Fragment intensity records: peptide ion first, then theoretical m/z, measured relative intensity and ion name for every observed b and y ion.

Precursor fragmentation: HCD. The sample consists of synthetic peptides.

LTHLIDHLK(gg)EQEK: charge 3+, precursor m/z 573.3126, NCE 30
147.113 : 0.25 (y1)
215.139 : 0.16 (b2)
276.155 : 0.07 (y2)
352.198 : 0.30 (b3)
404.214 : 0.07 (y3)
415.730 : 0.18 (b7^2)
444.743 : 0.16 (y6^2)
465.282 : 0.11 (b4)
472.272 : 0.04 (b8^2)
513.272 : 0.27 (y7^2)
533.257 : 0.18 (y4)
570.786 : 0.21 (y8^2)
578.366 : 0.04 (b5)
593.341 : 0.04 (b9^2)
627.328 : 0.39 (y9^2)
657.862 : 0.04 (b10^2)
683.870 : 1.00 (y10^2)
693.393 : 0.11 (b6)
721.891 : 0.04 (b11^2)
752.399 : 0.77 (y11^2)
775.394 : 0.41 (y5)
786.412 : 0.05 (b12^2)
802.923 : 0.21 (y12^2)
830.452 : 0.09 (b7)
888.479 : 0.25 (y6)
943.536 : 0.02 (b8)
1025.537 : 0.05 (y7)
1140.564 : 0.07 (y8)
1253.648 : 0.07 (y9)
1366.733 : 0.02 (y10)

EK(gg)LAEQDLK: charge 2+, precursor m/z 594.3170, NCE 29
147.113 : 0.34 (y1)
260.197 : 0.23 (y2)
372.188 : 0.17 (b2)
375.224 : 0.17 (y3)
485.272 : 0.20 (b3)
503.282 : 0.23 (y4)
521.264 : 0.03 (b8^2)
529.796 : 0.08 (y8^2)
632.325 : 0.32 (y5)
703.362 : 0.78 (y6)
816.446 : 1.00 (y7)
928.437 : 0.04 (b7)

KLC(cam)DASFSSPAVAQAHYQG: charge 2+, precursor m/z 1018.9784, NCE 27
242.186 : 0.04 (b2)
367.161 : 0.13 (y3)
402.217 : 0.08 (b3)
504.220 : 0.46 (y4)
517.244 : 0.36 (b4)
575.257 : 0.28 (y5)
588.281 : 0.22 (b5)
667.824 : 0.06 (b13^2)
675.313 : 0.21 (b6)
703.316 : 0.17 (y6)
767.372 : 0.14 (b15^2)
774.353 : 0.56 (y7)
822.381 : 0.35 (b7)
835.901 : 1.00 (b16^2)
873.421 : 0.13 (y8)
898.389 : 0.09 (y17^2)
909.413 : 0.17 (b8)
917.433 : 0.88 (b17^2)
944.458 : 0.07 (y9)
954.931 : 0.09 (y18^2)
981.462 : 0.79 (b18^2)
996.445 : 0.41 (b9)
1041.511 : 0.72 (y10)
1128.543 : 0.28 (y11)
1164.535 : 0.09 (b11)
1215.575 : 0.36 (y12)
1263.604 : 0.25 (b12)
1334.641 : 0.11 (b13)
1362.644 : 0.14 (y13)
1449.676 : 0.13 (y14)
1462.699 : 0.06 (b14)
1520.713 : 0.08 (y15)
1533.737 : 0.09 (b15)

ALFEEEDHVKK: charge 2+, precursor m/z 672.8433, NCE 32
147.113 : 0.29 (y1)
185.128 : 0.83 (b2)
275.208 : 0.33 (y2)
332.197 : 0.22 (b3)
374.276 : 0.12 (y3)
442.727 : 0.07 (y7^2)
461.239 : 0.06 (b4)
507.249 : 0.14 (y8^2)
511.335 : 0.41 (y4)
580.783 : 1.00 (y9^2)
590.282 : 0.03 (b5)
626.362 : 0.21 (y5)
637.325 : 0.18 (y10^2)
755.405 : 0.29 (y6)
834.352 : 0.05 (b7)
884.447 : 0.72 (y7)
971.411 : 0.14 (b8)
1013.490 : 0.70 (y8)
1070.479 : 0.11 (b9)
1160.558 : 0.81 (y9)
1198.574 : 0.06 (b10)
1273.642 : 0.02 (y10)

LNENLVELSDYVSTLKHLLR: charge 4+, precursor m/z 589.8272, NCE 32
175.119 : 0.19 (y1)
228.134 : 0.15 (b2)
288.203 : 0.09 (y2)
357.177 : 0.09 (b3)
471.220 : 0.28 (b4)
477.937 : 0.09 (y12^3)
484.306 : 0.22 (y8^2)
533.840 : 0.30 (y9^2)
538.346 : 0.24 (y4)
584.304 : 0.67 (b5)
615.372 : 0.41 (y10^2)
666.441 : 0.13 (y5)
672.885 : 0.46 (y11^2)
683.372 : 0.19 (b6)
716.401 : 1.00 (y12^2)
772.943 : 0.46 (y13^2)
779.525 : 0.11 (y6)
812.415 : 0.24 (b7)
837.465 : 0.65 (y14^2)
880.573 : 0.11 (y7)
886.999 : 0.11 (y15^2)
967.605 : 0.46 (y8)
1066.673 : 0.11 (y9)

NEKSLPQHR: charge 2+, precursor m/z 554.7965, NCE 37
175.119 : 0.34 (y1)
269.148 : 0.03 (y4^2)
312.178 : 0.07 (y2)
372.188 : 0.03 (b3)
433.254 : 0.13 (y7^2)
440.236 : 0.04 (y3)
459.220 : 0.09 (b4)
497.775 : 0.03 (y8^2)
537.289 : 1.00 (y4)
572.304 : 0.03 (b5)
650.373 : 0.34 (y5)
737.405 : 0.94 (y6)
865.500 : 0.29 (y7)
994.543 : 0.01 (y8)

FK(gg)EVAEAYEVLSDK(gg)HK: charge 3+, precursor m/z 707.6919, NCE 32
147.113 : 0.11 (y1)
284.172 : 0.25 (y2)
364.688 : 0.08 (y5^2)
390.214 : 0.14 (b2)
409.706 : 0.08 (b6^2)
421.230 : 0.17 (y6^2)
470.764 : 0.07 (y7^2)
519.256 : 0.17 (b3)
526.310 : 0.36 (y3)
526.756 : 0.05 (b8^2)
591.277 : 0.08 (b9^2)
616.817 : 0.06 (y9^2)
618.325 : 0.11 (b4)
641.337 : 0.25 (y4)
689.362 : 0.16 (b5)
728.369 : 0.96 (y5)
752.376 : 0.10 (y12^2)
801.910 : 0.05 (y13^2)
818.404 : 0.29 (b6)
841.453 : 1.00 (y6)
866.431 : 0.12 (y14^2)
889.441 : 0.72 (b7)
940.521 : 0.52 (y7)
987.500 : 0.04 (y15^2)
1052.505 : 0.25 (b8)
1069.564 : 0.36 (y8)
1181.547 : 0.23 (b9)
1232.627 : 0.17 (y9)
1280.616 : 0.06 (b10)
1303.664 : 0.09 (y10)
1503.744 : 0.04 (y12)

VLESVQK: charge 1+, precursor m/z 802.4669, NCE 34
147.113 : 0.15 (y1)
213.160 : 1.00 (b2)
275.171 : 0.86 (y2)
342.202 : 0.44 (b3)
374.240 : 0.48 (y3)
429.234 : 0.68 (b4)
461.272 : 0.80 (y4)
528.303 : 0.14 (b5)
590.314 : 0.41 (y5)
656.361 : 0.05 (b6)
703.398 : 0.20 (y6)